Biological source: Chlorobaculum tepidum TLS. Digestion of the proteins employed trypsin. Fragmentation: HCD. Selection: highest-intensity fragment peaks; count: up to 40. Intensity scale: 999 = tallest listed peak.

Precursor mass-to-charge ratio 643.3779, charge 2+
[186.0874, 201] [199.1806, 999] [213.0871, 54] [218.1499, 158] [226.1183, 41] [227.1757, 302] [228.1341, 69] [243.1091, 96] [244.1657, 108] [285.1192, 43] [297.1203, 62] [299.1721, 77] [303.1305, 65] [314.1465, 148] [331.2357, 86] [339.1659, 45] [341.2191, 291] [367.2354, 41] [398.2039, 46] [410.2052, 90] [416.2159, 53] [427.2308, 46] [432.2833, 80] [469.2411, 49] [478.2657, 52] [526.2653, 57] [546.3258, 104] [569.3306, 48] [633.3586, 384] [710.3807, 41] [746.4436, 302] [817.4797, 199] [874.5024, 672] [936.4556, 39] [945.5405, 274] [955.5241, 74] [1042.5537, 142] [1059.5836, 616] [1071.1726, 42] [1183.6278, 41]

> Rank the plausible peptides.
{"LINAGAISNTIAK": "99%"}

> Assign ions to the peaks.
199.1806 -> a2, 874.5024 -> y9, 1059.5836 -> y11, 633.3586 -> y6, 746.4436 -> y7, 227.1757 -> b2, 341.2191 -> b3, 945.5405 -> y10, 186.0874 -> internal NA, 817.4797 -> y8, 218.1499 -> y2, 314.1465 -> internal NAGA, 1042.5537 -> y11-NH3, 546.3258 -> y5, 243.1091 -> internal NAG, 331.2357 -> y3, 432.2833 -> y4, 299.1721 -> internal INA, 955.5241 -> b10, 228.1341 -> internal IN, 303.1305 -> internal SNT, 416.2159 -> internal ISNT, 285.1192 -> internal SNT-H2O

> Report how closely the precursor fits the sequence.
m/z (calc) = 643.3774; error = +0.9 ppm.